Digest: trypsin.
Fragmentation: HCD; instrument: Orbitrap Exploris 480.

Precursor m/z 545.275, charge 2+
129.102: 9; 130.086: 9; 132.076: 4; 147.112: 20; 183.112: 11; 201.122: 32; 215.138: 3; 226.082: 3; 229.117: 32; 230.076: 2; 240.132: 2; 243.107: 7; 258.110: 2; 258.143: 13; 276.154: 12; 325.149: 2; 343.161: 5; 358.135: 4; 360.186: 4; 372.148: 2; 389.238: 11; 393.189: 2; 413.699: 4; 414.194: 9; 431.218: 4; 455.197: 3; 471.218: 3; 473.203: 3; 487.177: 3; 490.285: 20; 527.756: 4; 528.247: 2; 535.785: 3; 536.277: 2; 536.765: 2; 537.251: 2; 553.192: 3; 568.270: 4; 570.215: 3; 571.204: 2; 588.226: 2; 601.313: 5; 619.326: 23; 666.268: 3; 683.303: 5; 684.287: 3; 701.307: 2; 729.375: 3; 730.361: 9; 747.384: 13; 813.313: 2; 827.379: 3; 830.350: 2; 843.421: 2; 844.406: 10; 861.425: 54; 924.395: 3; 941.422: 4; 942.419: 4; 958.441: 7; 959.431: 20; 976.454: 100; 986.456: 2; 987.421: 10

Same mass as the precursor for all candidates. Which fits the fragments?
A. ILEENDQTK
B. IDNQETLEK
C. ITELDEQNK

IDNQETLEK, candidate B. b and y ions matched: 2 for A, 13 for B and 3 for C.

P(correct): 99%
Annotated peaks:
- 129.102: y1-H2O
- 130.086: y1-NH3
- 147.112: y1
- 201.122: a2
- 215.138: int(TL)
- 229.117: b2
- 230.076: int(DN)
- 243.107: int(NQ)
- 258.143: y2-H2O
- 276.154: y2
- 325.149: b3-H2O
- 343.161: b3
- 358.135: int(DNQ)
- 372.148: int(NQE)
- 389.238: y3
- 431.218: y7^2+
- 471.218: b4
- 487.177: int(DNQE)
- 490.285: y4
- 601.313: y5-H2O
- 619.326: y5
- 683.303: b6-H2O
- 684.287: b6-NH3
- 701.307: b6
- 729.375: y6-H2O
- 730.361: y6-NH3
- 747.384: y6
- 843.421: y7-H2O
- 844.406: y7-NH3
- 861.425: y7
- 958.441: y8-H2O
- 959.431: y8-NH3
- 976.454: y8